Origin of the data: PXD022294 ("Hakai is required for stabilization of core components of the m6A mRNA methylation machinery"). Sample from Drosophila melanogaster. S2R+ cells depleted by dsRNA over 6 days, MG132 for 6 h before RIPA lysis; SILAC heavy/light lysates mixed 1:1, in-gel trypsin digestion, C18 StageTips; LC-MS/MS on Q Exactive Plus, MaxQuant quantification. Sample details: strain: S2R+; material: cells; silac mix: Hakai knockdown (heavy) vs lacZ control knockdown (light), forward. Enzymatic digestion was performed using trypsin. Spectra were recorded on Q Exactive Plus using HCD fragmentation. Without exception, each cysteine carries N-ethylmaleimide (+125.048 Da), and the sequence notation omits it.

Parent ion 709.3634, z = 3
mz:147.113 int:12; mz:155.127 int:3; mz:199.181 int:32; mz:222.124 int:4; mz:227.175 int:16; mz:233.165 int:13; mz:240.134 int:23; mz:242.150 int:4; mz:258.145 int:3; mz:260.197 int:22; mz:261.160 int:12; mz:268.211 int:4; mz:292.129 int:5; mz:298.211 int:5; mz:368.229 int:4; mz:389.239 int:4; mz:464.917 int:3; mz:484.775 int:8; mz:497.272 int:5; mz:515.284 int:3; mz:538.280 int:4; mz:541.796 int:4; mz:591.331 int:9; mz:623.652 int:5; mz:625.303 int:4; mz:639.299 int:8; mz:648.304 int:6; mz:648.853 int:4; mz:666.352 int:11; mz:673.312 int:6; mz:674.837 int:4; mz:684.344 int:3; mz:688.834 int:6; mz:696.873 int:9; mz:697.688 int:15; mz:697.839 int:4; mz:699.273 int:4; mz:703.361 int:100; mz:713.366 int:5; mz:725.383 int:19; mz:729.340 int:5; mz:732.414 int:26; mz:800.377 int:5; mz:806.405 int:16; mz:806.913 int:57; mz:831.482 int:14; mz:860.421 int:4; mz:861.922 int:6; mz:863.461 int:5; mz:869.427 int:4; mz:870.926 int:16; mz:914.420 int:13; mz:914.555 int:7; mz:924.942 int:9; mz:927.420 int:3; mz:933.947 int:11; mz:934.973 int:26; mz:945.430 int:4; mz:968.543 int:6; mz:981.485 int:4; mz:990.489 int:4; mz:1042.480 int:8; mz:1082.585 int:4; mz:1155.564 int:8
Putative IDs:
1. EKKEWEDVNHVTLEELK 99%
Mods: none | Calculated monoisotopic mass: 2125.0691 Da | Precursor error: -0.4 ppm | Cleavages seen: 13 of 16
Peaks accounted for: 147.11 y1; 240.13 b2-H2O; 258.15 b2; 260.20 y2; 368.23 b3-H2O; 389.24 y3; 484.78 y8²⁺; 497.27 b4-H2O; 515.28 b4; 541.80 y9²⁺; 591.33 y10²⁺; 623.65 y15³⁺; 639.30 b10-H2O²⁺; 648.30 b10²⁺; 666.35 y16³⁺; 688.83 b11-H2O²⁺; 697.84 b11²⁺; 703.36 precursor-H2O³⁺; 713.37 y12²⁺; 732.41 y6; 806.41 y13²⁺; 831.48 y7; 860.42 b14-H2O²⁺; 861.92 y14-H2O²⁺; 869.43 b14²⁺; 870.93 y14²⁺; 924.94 b15-H2O²⁺; 927.42 b7-H2O; 933.95 b15²⁺; 934.97 y15²⁺; 945.43 b7; 968.54 y8; 981.49 b16-H2O²⁺; 990.49 b16²⁺; 1082.59 y9